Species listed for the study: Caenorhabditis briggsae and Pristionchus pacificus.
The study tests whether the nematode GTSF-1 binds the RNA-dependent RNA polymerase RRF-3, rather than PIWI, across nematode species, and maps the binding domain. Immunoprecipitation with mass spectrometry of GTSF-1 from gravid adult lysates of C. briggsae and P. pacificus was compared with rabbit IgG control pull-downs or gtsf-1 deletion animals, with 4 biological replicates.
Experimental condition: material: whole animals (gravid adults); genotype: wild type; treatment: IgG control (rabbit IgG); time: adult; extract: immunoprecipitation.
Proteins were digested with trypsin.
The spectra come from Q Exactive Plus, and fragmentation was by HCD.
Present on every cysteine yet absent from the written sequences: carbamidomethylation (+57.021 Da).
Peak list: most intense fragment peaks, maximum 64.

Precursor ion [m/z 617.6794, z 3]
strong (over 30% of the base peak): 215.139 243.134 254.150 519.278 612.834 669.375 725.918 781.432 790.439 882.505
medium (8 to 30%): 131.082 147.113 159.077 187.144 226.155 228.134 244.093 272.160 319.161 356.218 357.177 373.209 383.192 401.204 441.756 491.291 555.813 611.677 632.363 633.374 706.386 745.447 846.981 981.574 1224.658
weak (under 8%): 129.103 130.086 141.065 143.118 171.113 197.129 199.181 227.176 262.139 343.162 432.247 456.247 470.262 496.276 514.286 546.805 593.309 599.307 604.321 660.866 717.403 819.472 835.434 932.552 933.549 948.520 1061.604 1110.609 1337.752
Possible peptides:
  GTIEILNEVHLISIGDK	firm, 99%
Formula: C82H139N21O27 | Calculated mass: 1850.0149 Da | Explained intensity: 93% | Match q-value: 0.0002 | Precursor neutral mass: 1850.016 Da
Annotated peaks: 129.103 -> y1-H2O; 130.086 -> y1-NH3; 131.082 -> a2; 141.065 -> b2-H2O; 143.118 -> int. IG-CO; 147.113 -> y1; 159.077 -> b2; 171.113 -> int. IG; 187.144 -> int. TI-CO; 197.129 -> int. TI-H2O; 199.181 -> int. IL-CO; 215.139 -> int. TI; 227.176 -> int. IL; 228.134 -> int. LN; 243.134 -> int. IE; 244.093 -> int. NE; 254.150 -> b3-H2O; 262.139 -> y2; 272.160 -> b3; 319.161 -> y3; 343.162 -> int. NEV; 356.218 -> int. IEI; 357.177 -> int. LNE; 373.209 -> a4; 383.192 -> b4-H2O; 401.204 -> b4; 432.247 -> y4; 441.756 -> y8^2; 456.247 -> int. LNEV; 470.262 -> int. EILN; 491.291 -> y9^2; 496.276 -> b5-H2O; 514.286 -> b5; 519.278 -> y5; 546.805 -> y10-H2O^2; 555.813 -> y10^2; 604.321 -> y11-NH3^2; 611.677 -> p-H2O^3; 612.834 -> y11^2; 632.363 -> y6; 660.866 -> y12-NH3^2; 669.375 -> y12^2; 717.403 -> y13-NH3^2; 725.918 -> y13^2; 745.447 -> y7; 781.432 -> y14-H2O^2; 790.439 -> y14^2; 846.981 -> y15^2; 882.505 -> y8; 981.574 -> y9; 1110.609 -> y10; 1224.658 -> y11; 1337.752 -> y12